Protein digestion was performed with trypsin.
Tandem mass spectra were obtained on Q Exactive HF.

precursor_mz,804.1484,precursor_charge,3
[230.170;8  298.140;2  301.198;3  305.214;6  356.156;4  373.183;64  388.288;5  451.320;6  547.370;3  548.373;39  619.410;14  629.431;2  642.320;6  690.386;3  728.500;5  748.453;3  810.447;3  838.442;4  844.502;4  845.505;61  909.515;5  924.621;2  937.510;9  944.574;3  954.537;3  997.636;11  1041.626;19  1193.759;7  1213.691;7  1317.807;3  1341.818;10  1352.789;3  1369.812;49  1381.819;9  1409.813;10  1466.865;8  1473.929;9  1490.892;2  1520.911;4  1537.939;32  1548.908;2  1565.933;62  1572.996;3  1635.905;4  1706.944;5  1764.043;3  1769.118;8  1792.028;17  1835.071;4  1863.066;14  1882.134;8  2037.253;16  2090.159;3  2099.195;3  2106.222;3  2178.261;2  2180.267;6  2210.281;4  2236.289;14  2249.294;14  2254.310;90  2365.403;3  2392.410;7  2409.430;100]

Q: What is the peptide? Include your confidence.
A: RTDPATPVVK[TMTpro]PVPEAPK[TMTpro]
Probability: 0.99
Close rivals: none close

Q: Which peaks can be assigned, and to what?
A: 451.320: y(1), 548.373: y(2), 619.410: y(3), 748.453: y(4), 845.505: y(5), 944.574: y(6), 1041.626: y(7), 1473.929: y(8), 1572.996: y(9), 1769.118: y(11), 373.183: b(3), 642.320: b(6), 838.442: b(8), 937.510: b(9), 1369.812: b(10), 1466.865: b(11), 1565.933: b(12), 1792.028: b(14), 1863.066: b(15), 356.156: b(3)-NH3, 1352.789: b(10)-NH3, 1548.908: b(12)-NH3, 810.447: a(8), 909.515: a(9), 1341.818: a(10), 1537.939: a(12), 1764.043: a(14), 1835.071: a(15), 298.140: internal PEA, 629.431: internal VK[TMTpro]P, 728.500: internal PVVK[TMTpro], 924.621: internal PVVK[TMTpro]PV, 305.214: tag ion

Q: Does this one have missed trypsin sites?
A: 1 skipped, after R1.

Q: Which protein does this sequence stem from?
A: Protein bassoon (Bsn, O88778), residues 638 to 654.